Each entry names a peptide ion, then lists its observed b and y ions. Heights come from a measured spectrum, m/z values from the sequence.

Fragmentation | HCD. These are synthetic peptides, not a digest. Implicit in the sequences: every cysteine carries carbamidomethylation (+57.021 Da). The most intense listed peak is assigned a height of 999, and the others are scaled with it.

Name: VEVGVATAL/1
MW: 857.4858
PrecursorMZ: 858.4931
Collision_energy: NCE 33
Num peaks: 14
132.10 20 y(1)
203.14 120 y(2)
229.12 659 b(2)
304.19 80 y(3)
328.19 200 b(3)
375.22 50 y(4)
385.21 999 b(4)
474.29 10 y(5)
484.28 230 b(5)
531.31 20 y(6)
555.31 130 b(6)
630.38 40 y(7)
656.36 50 b(7)
727.40 30 b(8)

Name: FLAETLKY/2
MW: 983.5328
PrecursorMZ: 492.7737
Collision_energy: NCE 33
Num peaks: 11
182.08 230 y(1)
261.16 559 b(2)
310.18 689 y(2)
332.20 70 b(3)
423.26 160 y(3)
461.24 10 b(4)
524.31 200 y(4)
562.29 30 b(5)
653.35 180 y(5)
724.39 999 y(6)
837.47 220 y(7)

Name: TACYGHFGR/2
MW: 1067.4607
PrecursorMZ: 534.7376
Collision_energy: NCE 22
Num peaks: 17
173.09 170 b(2)
175.12 20 y(1)
232.14 80 y(2)
333.12 140 b(3)
368.68 20 y(6)++
379.21 120 y(3)
448.70 999 y(7)++
484.21 200 y(8)++
496.19 30 b(4)
516.27 100 y(4)
553.21 20 b(5)
573.29 330 y(5)
690.27 80 b(6)
736.35 320 y(6)
837.33 60 b(7)
894.36 20 b(8)
896.38 280 y(7)